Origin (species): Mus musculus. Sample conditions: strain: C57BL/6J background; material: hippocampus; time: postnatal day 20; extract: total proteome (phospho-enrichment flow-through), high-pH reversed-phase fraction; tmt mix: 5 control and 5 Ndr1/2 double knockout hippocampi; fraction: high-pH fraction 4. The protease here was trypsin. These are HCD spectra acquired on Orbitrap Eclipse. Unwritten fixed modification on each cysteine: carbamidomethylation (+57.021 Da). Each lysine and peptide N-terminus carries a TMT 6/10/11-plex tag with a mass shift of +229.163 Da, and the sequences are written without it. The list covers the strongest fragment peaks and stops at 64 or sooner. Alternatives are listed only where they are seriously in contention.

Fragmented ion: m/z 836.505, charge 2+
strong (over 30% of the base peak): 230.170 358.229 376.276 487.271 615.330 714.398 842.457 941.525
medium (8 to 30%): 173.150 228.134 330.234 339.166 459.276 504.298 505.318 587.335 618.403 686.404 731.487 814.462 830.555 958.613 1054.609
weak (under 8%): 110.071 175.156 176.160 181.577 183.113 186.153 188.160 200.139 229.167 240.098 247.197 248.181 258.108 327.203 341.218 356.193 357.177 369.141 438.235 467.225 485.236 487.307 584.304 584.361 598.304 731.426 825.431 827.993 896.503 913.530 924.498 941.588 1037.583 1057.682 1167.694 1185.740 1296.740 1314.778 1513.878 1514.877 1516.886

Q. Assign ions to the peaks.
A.
mz,ion
376.28,y1 +K
505.32,y2 +E
618.40,y3 +I
731.49,y4 +L
830.56,y5 +V
958.61,y6 +Q
1057.68,y7 +V
1185.74,y8 +Q
1314.78,y9 +E
358.23,b1 +Q
487.27,b2 +E
615.33,b3 +Q
714.40,b4 +V
842.46,b5 +Q
941.53,b6 +V
1054.61,b7 +L
1167.69,b8 +I
1296.74,b9 +E
487.31,y2-H2O
941.59,y6-NH3
598.30,b3-NH3
825.43,b5-NH3
924.50,b6-NH3
1037.58,b7-NH3
330.23,a1
459.28,a2
587.34,a3
686.40,a4
814.46,a5
913.53,a6
827.99,prec-NH3 2+
200.14,internal QV-CO
228.13,internal QV
240.10,internal EQ-H2O
258.11,internal EQ
327.20,internal VQV
339.17,internal EQV-H2O
341.22,internal QVL
356.19,internal QVQ
357.18,internal EQV
485.24,internal EQVQ
230.17,cleaved tag

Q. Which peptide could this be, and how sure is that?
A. QEQVQVLIEK
ID confidence: almost certain

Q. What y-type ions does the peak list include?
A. y1, y2, y3, y4, y5, y6, y7, y8 and y9.